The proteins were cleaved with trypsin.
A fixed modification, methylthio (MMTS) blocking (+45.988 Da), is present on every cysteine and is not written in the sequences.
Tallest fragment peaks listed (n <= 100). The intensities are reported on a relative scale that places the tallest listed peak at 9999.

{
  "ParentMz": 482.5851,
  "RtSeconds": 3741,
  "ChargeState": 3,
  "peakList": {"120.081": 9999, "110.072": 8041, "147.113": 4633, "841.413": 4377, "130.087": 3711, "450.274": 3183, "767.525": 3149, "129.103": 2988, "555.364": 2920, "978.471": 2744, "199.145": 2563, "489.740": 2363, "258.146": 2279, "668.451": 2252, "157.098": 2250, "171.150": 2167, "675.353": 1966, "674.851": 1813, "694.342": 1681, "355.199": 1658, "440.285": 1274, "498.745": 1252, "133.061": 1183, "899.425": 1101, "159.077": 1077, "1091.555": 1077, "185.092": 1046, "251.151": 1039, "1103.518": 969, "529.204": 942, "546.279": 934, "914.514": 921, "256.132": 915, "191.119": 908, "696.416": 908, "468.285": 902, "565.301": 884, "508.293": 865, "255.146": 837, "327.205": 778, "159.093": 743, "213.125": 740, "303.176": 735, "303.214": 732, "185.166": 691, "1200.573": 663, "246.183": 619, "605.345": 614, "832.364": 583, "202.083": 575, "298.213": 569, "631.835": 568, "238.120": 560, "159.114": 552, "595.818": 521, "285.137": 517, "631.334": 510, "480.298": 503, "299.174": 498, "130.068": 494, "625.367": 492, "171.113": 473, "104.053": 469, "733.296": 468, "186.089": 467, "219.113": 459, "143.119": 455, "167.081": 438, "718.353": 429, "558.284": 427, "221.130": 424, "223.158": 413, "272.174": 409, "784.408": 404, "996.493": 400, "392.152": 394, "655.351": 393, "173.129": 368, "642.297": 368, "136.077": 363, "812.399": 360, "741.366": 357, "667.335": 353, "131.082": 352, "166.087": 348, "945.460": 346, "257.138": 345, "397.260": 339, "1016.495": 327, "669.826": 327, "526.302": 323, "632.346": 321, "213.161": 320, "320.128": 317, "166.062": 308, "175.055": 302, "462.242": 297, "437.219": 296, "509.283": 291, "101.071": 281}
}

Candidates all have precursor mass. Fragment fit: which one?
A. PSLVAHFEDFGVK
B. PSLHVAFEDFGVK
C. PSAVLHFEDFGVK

C.

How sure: almost certain
What each peak is:
120.08  Imm-F
110.07  Imm-H
147.11  y1
841.41  y7
130.09  y1-NH3
450.27  y4
129.10  y1-H2O
978.47  y8
489.74  y8²⁺
258.15  int(SAV)
157.10  a2
675.35  y12²⁺ iso1
674.85  y12²⁺
694.34  y6
355.20  b4
498.75  b9²⁺
159.08  int(SA)
1091.56  y9
185.09  b2
251.15  int(LH)
529.20  int(HFED)
546.28  y9²⁺
256.13  b3
468.29  b5
565.30  y5
327.21  a4
303.18  b6²⁺
185.17  int(VL-CO)
1200.57  b11
246.18  y2
605.35  b6
631.84  y11²⁺ iso1
238.12  b3-H2O
595.82  y10²⁺
285.14  int(HF)
631.33  y11²⁺
171.11  int(AV)
143.12  int(AV-CO)
167.08  b2-H2O
223.16  int(LH-CO)
996.49  b9
131.08  int(SA-CO)
257.14  int(HF-CO)
213.16  int(VL)
320.13  int(DFG)